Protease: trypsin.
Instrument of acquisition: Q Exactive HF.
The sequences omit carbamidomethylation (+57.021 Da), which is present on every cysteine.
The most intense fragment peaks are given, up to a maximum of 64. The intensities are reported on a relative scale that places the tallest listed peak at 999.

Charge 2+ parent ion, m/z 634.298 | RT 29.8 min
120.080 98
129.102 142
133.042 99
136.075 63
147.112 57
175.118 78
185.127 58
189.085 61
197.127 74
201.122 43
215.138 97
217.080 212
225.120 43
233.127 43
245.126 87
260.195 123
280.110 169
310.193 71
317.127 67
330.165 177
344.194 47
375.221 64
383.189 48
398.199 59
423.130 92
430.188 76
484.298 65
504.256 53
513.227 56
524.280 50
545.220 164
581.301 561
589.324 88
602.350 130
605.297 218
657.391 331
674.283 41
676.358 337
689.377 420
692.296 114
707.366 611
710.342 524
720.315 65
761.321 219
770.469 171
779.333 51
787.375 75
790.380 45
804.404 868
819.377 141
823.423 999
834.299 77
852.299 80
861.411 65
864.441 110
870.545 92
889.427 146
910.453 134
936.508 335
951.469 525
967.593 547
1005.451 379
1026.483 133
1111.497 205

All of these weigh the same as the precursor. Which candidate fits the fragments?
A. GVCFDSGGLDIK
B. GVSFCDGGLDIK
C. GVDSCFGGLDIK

A
Looking at matched b and y ions, we get 9 for A, 5 for B and 5 for C.

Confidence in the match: 0.99
Peak identities:
m/z 120.080: immonium F
m/z 129.102: a2
m/z 133.042: immonium C(cam)
m/z 147.112: y1
m/z 260.195: y2
m/z 317.127: b3
m/z 375.221: y3
m/z 423.130: internal CFD
m/z 602.350: y6
m/z 689.377: y7
m/z 787.375: y8-NH3
m/z 804.404: y8
m/z 951.469: y9
m/z 1111.497: y10